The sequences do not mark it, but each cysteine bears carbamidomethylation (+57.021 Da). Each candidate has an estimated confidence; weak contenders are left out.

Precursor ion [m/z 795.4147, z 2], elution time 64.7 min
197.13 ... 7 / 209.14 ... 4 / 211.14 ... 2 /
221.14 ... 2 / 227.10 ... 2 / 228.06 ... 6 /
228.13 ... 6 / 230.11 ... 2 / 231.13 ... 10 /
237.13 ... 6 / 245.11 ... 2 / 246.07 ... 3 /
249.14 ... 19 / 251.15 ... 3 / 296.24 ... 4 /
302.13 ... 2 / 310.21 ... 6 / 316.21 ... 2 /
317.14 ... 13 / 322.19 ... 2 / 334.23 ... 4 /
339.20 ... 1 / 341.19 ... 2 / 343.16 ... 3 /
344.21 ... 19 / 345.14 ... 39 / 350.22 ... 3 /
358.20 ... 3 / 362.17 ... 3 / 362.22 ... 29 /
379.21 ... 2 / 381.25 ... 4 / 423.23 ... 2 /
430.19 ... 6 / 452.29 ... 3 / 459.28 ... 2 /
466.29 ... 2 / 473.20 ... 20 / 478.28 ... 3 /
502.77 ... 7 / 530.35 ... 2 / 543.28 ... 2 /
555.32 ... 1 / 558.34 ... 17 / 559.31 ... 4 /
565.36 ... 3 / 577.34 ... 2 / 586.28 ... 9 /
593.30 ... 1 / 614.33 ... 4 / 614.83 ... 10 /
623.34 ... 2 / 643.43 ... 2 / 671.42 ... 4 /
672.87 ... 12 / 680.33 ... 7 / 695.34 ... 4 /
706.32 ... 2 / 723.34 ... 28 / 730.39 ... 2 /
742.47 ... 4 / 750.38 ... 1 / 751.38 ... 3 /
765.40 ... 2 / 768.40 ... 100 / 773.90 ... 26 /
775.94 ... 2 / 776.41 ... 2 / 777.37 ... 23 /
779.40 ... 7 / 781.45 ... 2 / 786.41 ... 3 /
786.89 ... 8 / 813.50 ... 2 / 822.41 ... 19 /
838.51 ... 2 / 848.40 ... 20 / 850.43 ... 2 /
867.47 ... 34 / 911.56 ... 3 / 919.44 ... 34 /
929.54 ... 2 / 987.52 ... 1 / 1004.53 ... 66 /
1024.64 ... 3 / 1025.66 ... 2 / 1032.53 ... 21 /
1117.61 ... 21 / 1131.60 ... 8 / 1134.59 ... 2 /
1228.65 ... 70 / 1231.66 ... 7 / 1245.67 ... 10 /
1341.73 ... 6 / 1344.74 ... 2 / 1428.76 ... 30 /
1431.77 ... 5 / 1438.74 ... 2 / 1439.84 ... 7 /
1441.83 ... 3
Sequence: (+43.01)-SDVQIHVPTFTFR (fairly confident, 90%)
PTMs: carbamylation on the N-terminus
Mass error: +9.5 ppm
Bonds covered: 9 of 12
Observed mass: 1588.815 Da
Order taken from the database: P8-F10, F12-R13
Fragment annotation:
VP internal 197.13
HV-CO internal 209.14
b2-H2O 228.06
VQ internal 228.13
HV internal 237.13
b2 246.07
IH internal 251.15
a3 317.14
y2 322.19
DVQ internal 343.16
b3 345.14
IHV internal 350.22
b6(2+) 362.17
QIH internal 379.21
y3 423.23
b4 473.20
VQIH internal 478.28
y8(2+) 502.77
y9(2+) 559.31
b5 586.28
y10-H2O(2+) 614.33
y10-NH3(2+) 614.83
y10(2+) 623.34
y11(2+) 672.87
a6 695.34
b6-NH3 706.32
b6 723.34
y12(2+) 730.39
y6 768.40
prec-NH3(2+) 786.89
b7 822.41
y7 867.47
y8 1004.53
y9 1117.61
y10-NH3 1228.65
y10 1245.67
y11 1344.74

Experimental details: Sample species: Homo sapiens. The sample: strain: BT-474; material: cultured breast cancer cells; extract: full proteome, hydrophilic strong anion exchange fractionation; fraction: 5. Proteolytic enzyme: trypsin. Ions fragmented via HCD.